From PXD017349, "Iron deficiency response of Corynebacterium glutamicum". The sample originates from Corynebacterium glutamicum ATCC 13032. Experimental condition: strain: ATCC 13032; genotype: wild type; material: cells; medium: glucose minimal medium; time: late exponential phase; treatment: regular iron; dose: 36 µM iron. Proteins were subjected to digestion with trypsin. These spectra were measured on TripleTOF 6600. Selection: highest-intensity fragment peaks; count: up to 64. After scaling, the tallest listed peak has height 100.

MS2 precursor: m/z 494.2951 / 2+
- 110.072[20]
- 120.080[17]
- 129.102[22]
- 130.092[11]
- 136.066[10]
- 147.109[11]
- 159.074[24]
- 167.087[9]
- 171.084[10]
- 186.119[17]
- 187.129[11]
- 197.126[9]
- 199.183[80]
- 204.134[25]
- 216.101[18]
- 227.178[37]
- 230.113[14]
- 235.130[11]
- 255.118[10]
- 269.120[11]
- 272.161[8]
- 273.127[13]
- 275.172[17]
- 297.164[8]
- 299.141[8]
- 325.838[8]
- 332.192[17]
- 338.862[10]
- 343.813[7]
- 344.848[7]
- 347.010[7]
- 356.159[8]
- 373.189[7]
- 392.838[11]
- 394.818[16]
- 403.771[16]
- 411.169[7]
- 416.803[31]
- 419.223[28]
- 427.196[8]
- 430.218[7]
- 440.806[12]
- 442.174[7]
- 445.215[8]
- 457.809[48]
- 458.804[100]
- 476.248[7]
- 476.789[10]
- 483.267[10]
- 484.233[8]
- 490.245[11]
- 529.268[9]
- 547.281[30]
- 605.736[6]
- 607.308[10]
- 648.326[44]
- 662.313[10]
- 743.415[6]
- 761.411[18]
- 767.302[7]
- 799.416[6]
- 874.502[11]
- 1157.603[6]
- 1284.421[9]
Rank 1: ILLTGASGAGK (0.99)
Mods: none
Elemental formula: C43H78N12O14
Calculated monoisotopic mass: 986.5760 Da
Intensity explained: 36%
Backbone bonds with an ion: 8 of 10
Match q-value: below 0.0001
Source protein: ABC-type transporter, duplicated ATPase component (Cgl1079, Q8NRH0)
Measured neutral mass: 986.576 Da
Peak annotations: 199.183 is a2, 648.326 is y8, 227.178 is b2, 547.281 is y7, 419.223 is y5, 204.134 is y2, 129.102 is y1-H2O, 761.411 is y9, 275.172 is y3, 332.192 is y4, 230.113 is internal-TGA, 874.502 is y10, 529.268 is y7-H2O, 272.161 is internal-LTG, 743.415 is y9-H2O